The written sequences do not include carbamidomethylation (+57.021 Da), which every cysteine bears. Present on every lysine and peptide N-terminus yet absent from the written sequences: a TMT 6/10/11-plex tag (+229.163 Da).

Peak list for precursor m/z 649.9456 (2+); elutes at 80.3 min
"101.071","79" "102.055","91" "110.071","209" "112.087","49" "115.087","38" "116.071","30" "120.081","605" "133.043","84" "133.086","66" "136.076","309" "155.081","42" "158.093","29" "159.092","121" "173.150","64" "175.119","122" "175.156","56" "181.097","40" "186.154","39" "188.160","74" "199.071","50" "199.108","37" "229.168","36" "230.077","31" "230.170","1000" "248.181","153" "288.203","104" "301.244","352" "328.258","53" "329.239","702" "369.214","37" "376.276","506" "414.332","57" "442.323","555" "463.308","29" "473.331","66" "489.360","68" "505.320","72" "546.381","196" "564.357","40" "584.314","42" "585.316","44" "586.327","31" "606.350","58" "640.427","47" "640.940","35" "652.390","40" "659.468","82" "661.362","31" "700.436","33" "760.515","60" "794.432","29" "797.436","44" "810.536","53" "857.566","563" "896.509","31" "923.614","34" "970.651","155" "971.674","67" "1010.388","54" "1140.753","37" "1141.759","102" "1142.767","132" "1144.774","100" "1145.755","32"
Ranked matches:
* VLPTLGIK (0.99)
PTMs: only the fixed ones
Elemental formula: C56[13C]8H113N11[15N]2O14
Error: +2.1 ppm
Intensity explained: 56%
Backbone bonds with an ion: 7 of 7
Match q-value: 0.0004
Observed mass: 1297.877 Da
Peak identities:
181.097 → internal PT-H2O
199.108 → internal PT
230.170 → cleaved tag
301.244 → a1
329.239 → b1
369.214 → internal PTLG
376.276 → y1
414.332 → a2
442.323 → b2
489.360 → y2
546.381 → y3
640.427 → b4
640.940 → precursor-H2O++
659.468 → y4
760.515 → y5
810.536 → b6
857.566 → y6
923.614 → b7
970.651 → y7

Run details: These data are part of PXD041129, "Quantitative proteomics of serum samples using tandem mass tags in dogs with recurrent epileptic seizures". In terms of species, the sample is from Canis lupus. Recorded for this sample: material: serum. Proteins were cut into peptides with trypsin. The data come from Q Exactive.